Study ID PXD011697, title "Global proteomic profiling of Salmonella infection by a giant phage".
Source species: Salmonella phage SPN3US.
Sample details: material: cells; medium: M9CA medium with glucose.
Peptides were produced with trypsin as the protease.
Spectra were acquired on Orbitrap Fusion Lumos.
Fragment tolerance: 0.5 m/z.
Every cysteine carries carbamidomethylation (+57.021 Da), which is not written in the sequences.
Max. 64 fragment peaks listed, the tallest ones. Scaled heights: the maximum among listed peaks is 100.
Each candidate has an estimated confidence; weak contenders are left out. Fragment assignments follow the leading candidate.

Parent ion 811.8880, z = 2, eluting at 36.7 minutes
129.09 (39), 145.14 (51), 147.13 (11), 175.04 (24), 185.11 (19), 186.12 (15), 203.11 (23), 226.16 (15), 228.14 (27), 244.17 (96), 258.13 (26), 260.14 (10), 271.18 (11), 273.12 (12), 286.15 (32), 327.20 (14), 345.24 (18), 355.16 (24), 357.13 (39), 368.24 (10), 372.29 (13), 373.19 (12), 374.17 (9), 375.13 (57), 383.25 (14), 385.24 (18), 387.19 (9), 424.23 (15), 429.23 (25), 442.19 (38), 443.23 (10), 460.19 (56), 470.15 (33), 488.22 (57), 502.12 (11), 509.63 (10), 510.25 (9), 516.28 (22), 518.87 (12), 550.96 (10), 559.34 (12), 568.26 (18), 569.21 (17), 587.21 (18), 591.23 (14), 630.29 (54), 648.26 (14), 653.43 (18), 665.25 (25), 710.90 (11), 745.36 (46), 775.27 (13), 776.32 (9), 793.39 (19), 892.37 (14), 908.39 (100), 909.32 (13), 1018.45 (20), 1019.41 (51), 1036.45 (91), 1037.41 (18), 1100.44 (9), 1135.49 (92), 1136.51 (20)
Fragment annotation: 129.09: y1-H2O, 147.13: y1, 175.04: a2, 185.11: b2-H2O, 203.11: b2, 226.16: y2-H2O, 244.17: y2, 355.16: y3-NH3, 357.13: b4-H2O, 372.29: y3, 375.13: b4, 429.23: y4, 460.19: a5, 470.15: b5-H2O, 488.22: b5, 516.28: y5, 518.87: y9^2+, 568.26: y10^2+, 587.21: b6, 630.29: y6, 653.43: y12^2+, 710.90: y13^2+, 745.36: y7, 908.39: y8, 909.32: y8 isotope, 1018.45: y9-H2O, 1019.41: y9-NH3, 1036.45: y9, 1037.41: y9 isotope, 1135.49: y10, 1136.51: y10 isotope
Interpretation: DSN[Deamidated]GIVQYDNSGKPK
Confidence in the match: almost certain
Modified residues: deamidation on N3
Monoisotopic mass: 1621.7584 Da
Matched intensity: 68%
Cleavages seen: 13 of 14
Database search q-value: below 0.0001
Protein match: Putative tail sheath protein (SPN3US_0256, G5DEZ9)
Residues: 124-138
Species: Salmonella phage
Neutral mass: 1621.761 Da